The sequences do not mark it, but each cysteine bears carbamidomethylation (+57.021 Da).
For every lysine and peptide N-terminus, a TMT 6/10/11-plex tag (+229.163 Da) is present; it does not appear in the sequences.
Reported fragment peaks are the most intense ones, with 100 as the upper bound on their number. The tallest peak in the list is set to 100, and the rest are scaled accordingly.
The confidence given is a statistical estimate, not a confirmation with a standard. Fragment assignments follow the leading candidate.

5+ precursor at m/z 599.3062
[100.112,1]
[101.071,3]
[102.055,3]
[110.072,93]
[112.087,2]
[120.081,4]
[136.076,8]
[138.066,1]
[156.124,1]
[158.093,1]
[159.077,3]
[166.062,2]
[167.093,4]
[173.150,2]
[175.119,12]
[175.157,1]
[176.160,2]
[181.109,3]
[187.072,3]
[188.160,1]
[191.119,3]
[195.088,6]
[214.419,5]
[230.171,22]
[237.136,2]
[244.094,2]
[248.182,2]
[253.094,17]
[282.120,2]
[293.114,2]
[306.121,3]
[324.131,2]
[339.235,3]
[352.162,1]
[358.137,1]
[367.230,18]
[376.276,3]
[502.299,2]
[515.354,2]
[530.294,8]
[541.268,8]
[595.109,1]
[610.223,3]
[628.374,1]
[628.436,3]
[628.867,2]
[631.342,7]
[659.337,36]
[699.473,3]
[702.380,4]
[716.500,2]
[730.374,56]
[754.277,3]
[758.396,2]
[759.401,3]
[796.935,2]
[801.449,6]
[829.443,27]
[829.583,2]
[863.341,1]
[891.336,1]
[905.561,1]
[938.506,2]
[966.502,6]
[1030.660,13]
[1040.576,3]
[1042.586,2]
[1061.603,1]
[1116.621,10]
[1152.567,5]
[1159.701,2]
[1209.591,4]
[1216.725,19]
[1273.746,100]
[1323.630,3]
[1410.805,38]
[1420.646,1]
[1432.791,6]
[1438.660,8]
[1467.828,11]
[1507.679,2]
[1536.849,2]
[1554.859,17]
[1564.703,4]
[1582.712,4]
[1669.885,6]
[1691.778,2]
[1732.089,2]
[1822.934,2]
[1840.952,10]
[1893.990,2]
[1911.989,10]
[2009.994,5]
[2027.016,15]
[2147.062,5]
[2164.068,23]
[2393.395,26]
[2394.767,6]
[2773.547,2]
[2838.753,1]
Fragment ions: y_1 +R = 175.119 | y_4 +ALK = 716.500 | y_5 +L = 829.583 | y_7 +SN = 1030.660 | y_8 +E = 1159.701 | y_9 +G = 1216.725 | y_10 +G = 1273.746 | y_11 +H = 1410.805 | y_12 +G = 1467.828 | y_13 +S = 1554.859 | y_14 +D = 1669.885 | y_16 +GN = 1840.952 | y_17 +A = 1911.989 | y_18 +D = 2027.016 | y_19 +H = 2164.068 | b_1 +H = 367.230 | b_2 +Y = 530.294 | b_3 +E = 659.337 | b_4 +A = 730.374 | b_5 +V = 829.443 | b_6 +H = 966.502 | b_7^2 +D = 541.268 | b_8 +A = 1152.567 | b_9 +G = 1209.591 | b_10 +N = 1323.630 | b_11 +D = 1438.660 | b_13 +SG = 1582.712 | y_1-NH3 = 158.093 | y_2-NH3 = 515.354 | y_3-NH3 = 628.436 | y_4-NH3 = 699.473 | y_10-H2O^2 = 628.374 | y_10-NH3^2 = 628.867 | y_13-H2O = 1536.849 | y_16-H2O = 1822.934 | y_17-H2O = 1893.990 | y_18-NH3 = 2009.994 | y_19-NH3 = 2147.062 | b_11-H2O = 1420.646 | b_12-H2O = 1507.679 | b_13-H2O = 1564.703 | a_1 = 339.235 | a_2 = 502.299 | a_3 = 631.342 | a_4 = 702.380 | a_5 = 801.449 | a_6 = 938.506 | internal DA-CO = 159.077 | internal GH-CO = 167.093 | internal DA = 187.072 | internal GH = 195.088 | internal VH = 237.136 | internal DAG = 244.094 | internal HD = 253.094 | internal SGH = 282.120 | internal YE = 293.114 | internal HDA = 324.131 | internal VHD = 352.162 | internal DAGN = 358.137 | immonium E = 102.055 | immonium H = 110.072 | immonium R-NH3 = 112.087 | immonium Y = 136.076 | intact tag = 230.171
Leading candidate: HYEAVHDAGNDSGHGGESNLALKR
Reliability: 0.99
Modified residues: only the fixed ones | Molecular formula: C121[13C]8H200N38[15N]2O42 | Mass error: -0.2 ppm | Bonds covered: 20 of 23 | Protein's organism: Homo sapiens | Residues whose order the peaks leave open: S18-N19, A21-K23

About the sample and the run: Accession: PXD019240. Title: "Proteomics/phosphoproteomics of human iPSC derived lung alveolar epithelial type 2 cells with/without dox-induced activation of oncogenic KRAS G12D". The sample comes from Homo sapiens. The sample: strain: iPSC line with NKX2-1 GFP and SFTPC tdTomato reporters; material: iPSC-derived alveolar epithelial type 2 cells; genotype: doxycycline-inducible KRAS G12D in AAVS1; extract: whole proteome; tmt mix: doxycycline vs vehicle. Digestion: trypsin. Mass spectrometer used: Q Exactive HF-X. Note that fragments of known charge are reported as if singly charged.